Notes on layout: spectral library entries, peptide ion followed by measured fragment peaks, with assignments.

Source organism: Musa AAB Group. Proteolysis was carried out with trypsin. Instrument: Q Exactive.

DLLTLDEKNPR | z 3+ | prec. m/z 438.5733
m/z=101.071; i=2,
m/z=102.055; i=7; ion=immonium E,
m/z=104.053; i=2,
m/z=110.071; i=9,
m/z=115.087; i=2,
m/z=116.071; i=2,
m/z=120.081; i=30,
m/z=124.055; i=5,
m/z=127.087; i=2,
m/z=129.100; i=29,
m/z=130.086; i=7,
m/z=133.043; i=5,
m/z=136.075; i=16,
m/z=141.079; i=25,
m/z=142.122; i=3,
m/z=143.118; i=6,
m/z=147.113; i=13,
m/z=155.098; i=4,
m/z=157.133; i=6,
m/z=159.080; i=28,
m/z=169.122; i=6,
m/z=173.128; i=8,
m/z=175.119; i=20; ion=y1,
m/z=178.053; i=2,
m/z=183.116; i=15,
m/z=185.151; i=12,
m/z=187.121; i=52,
m/z=188.147; i=2,
m/z=197.128; i=5,
m/z=199.169; i=12,
m/z=201.123; i=100; ion=a2,
m/z=211.009; i=15,
m/z=215.139; i=14,
m/z=218.121; i=4,
m/z=227.189; i=7,
m/z=229.118; i=21; ion=b2,
m/z=245.129; i=2,
m/z=253.106; i=4,
m/z=260.196; i=4,
m/z=272.172; i=11; ion=y2,
m/z=282.181; i=4,
m/z=316.149; i=4,
m/z=322.179; i=6; ion=y5^2,
m/z=330.165; i=2; ion=TLD internal,
m/z=338.183; i=2,
m/z=379.691; i=8; ion=y6^2,
m/z=386.214; i=7; ion=y3,
m/z=427.202; i=5,
m/z=429.236; i=4,
m/z=435.235; i=13,
m/z=436.236; i=17; ion=y7^2,
m/z=486.758; i=21; ion=y8^2,
m/z=488.307; i=5,
m/z=514.310; i=10; ion=y4,
m/z=534.296; i=3; ion=y9-18^2,
m/z=543.300; i=16; ion=y9^2,
m/z=590.265; i=6,
m/z=643.343; i=8; ion=y5,
m/z=648.349; i=8,
m/z=649.329; i=5,
m/z=688.425; i=14,
m/z=758.375; i=24; ion=y6,
m/z=871.456; i=11; ion=y7,
m/z=972.493; i=2; ion=y8
Est. probability: 0.99